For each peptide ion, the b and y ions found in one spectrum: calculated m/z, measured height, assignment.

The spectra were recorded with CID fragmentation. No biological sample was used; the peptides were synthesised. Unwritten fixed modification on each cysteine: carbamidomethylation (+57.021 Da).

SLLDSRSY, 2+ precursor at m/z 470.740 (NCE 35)
182.08 (50) "y1"
201.12 (450) "b2"
269.11 (130) "y2"
314.21 (180) "b3"
370.68 (160) "y6^2"
380.20 (10) "b7^2"
425.21 (50) "y3"
427.22 (70) "y7^2"
429.23 (90) "b4"
512.25 (150) "y4"
516.27 (20) "b5"
627.27 (490) "y5"
672.37 (70) "b6"
740.36 (999) "y6"
759.40 (70) "b7"

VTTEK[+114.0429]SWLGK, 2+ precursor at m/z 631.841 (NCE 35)
201.12 (30) "b2"
204.13 (140) "y2"
317.22 (110) "y3"
431.21 (40) "b4"
473.74 (50) "b7^2"
481.26 (20) "y7^2"
503.30 (190) "y4"
531.78 (999) "y8^2"
558.79 (30) "b9^2"
582.31 (330) "y9^2"
590.33 (350) "y5"
673.35 (160) "b5"
760.38 (80) "b6"
832.47 (240) "y6"
946.46 (90) "b7"
961.51 (140) "y7"
1059.55 (360) "b8"
1062.56 (260) "y8"
1116.57 (100) "b9"

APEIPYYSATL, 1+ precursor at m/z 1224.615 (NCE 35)
411.22 (10) "b4"
554.28 (60) "y5"
671.34 (70) "b6"
814.40 (999) "y7"
834.40 (270) "b7"
921.44 (150) "b8"
927.48 (150) "y8"
992.47 (380) "b9"
1056.52 (20) "y9"
1093.52 (400) "b10"
1153.58 (30) "y10"

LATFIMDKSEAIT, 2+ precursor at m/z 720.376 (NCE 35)
233.15 (20) "y2"
286.18 (10) "b3"
433.24 (20) "b4"
546.33 (70) "b5"
568.79 (100) "b10^2"
604.30 (659) "b11^2"
628.32 (20) "y11^2"
648.36 (20) "y6"
660.85 (999) "b12^2"
677.37 (50) "b6"
763.38 (30) "y7"
792.40 (40) "b7"
894.42 (80) "y8"
920.49 (30) "b8"
1007.51 (40) "y9"
1136.57 (80) "b10"
1207.60 (539) "b11"
1320.69 (20) "b12"

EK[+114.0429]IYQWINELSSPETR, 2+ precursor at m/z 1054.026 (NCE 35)
372.19 (90) "b2"
405.21 (30) "y3"
485.27 (210) "b3"
502.26 (909) "y4"
516.75 (30) "y9^2"
573.29 (10) "y10^2"
589.29 (679) "y5"
648.34 (70) "b4"
676.33 (999) "y6"
730.36 (20) "y12^2"
759.88 (80) "b11^2"
776.39 (120) "b5"
789.41 (619) "y7"
916.45 (20) "b14^2"
918.45 (310) "y8"
962.47 (160) "b6"
989.51 (100) "y15^2"
1032.50 (999) "y9"
1075.56 (180) "b7"
1145.58 (659) "y10"
1189.60 (60) "b8"
1318.64 (160) "b9"
1331.66 (919) "y11"
1431.73 (280) "b10"
1459.72 (410) "y12"
1518.76 (220) "b11"
1605.79 (290) "b12"
1622.78 (500) "y13"
1735.86 (220) "y14"
1831.89 (30) "b14"
1932.93 (30) "b15"

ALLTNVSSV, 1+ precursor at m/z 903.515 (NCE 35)
298.21 (10) "b3"
391.22 (10) "y4"
399.26 (20) "b4"
505.26 (60) "y5"
513.30 (80) "b5"
606.31 (150) "y6"
612.37 (999) "b6"
699.40 (360) "b7"
719.39 (150) "y7"
786.44 (300) "b8"
832.48 (20) "y8"

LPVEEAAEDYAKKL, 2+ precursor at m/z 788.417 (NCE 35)
260.20 (110) "y2"
310.21 (40) "b3"
388.29 (60) "y3"
439.26 (80) "b4"
459.33 (90) "y4"
568.30 (100) "b5"
569.29 (110) "y10^2"
622.39 (300) "y5"
633.81 (80) "y11^2"
639.33 (110) "b6"
658.82 (30) "b12^2"
683.35 (160) "y12^2"
710.37 (80) "b7"
722.87 (909) "b13^2"
731.87 (999) "y13^2"
737.42 (170) "y6"
839.41 (100) "b8"
866.46 (140) "y7"
937.50 (210) "y8"
954.44 (320) "b9"
1008.54 (230) "y9"
1117.50 (100) "b10"
1137.58 (170) "y10"
1188.54 (180) "b11"
1266.62 (160) "y11"
1316.64 (210) "b12"
1365.69 (110) "y12"